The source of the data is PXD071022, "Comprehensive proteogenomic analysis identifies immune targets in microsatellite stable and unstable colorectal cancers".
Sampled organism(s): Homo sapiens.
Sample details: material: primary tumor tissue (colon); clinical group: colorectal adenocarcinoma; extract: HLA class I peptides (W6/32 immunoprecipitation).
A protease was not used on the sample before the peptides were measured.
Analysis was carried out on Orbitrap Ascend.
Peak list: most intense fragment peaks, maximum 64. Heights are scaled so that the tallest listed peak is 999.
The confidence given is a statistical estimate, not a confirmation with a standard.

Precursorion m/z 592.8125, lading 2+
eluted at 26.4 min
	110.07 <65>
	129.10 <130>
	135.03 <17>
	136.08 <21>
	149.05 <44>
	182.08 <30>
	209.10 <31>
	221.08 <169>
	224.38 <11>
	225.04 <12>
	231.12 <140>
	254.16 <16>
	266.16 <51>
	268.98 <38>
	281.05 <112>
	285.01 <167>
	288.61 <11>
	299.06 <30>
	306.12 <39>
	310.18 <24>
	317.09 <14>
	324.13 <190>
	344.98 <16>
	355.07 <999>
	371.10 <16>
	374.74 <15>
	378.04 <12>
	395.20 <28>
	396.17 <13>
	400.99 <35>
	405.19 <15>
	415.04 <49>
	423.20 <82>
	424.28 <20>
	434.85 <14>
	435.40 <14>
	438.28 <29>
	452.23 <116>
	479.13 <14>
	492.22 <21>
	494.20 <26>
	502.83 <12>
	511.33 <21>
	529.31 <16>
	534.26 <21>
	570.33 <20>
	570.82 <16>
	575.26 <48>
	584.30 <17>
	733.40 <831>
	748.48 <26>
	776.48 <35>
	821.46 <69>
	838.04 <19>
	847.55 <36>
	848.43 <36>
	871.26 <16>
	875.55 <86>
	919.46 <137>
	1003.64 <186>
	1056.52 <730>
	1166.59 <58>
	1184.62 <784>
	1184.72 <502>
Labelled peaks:
  182.08 y1
  733.40 y6
  848.43 y7
  919.46 y8
  1056.52 y9
  266.16 b2
  452.23 b4
  584.30 prec-NH3(2+)
  1184.62 prec
  324.13 int HAD
  110.07 imm. H
  136.08 imm. Y
What it could be:
1) KHADPRIQGY: 99%
Calculated mass: 1183.6098 Da; Precursor error: +0.5 ppm; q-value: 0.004; Protein's organism: Homo sapiens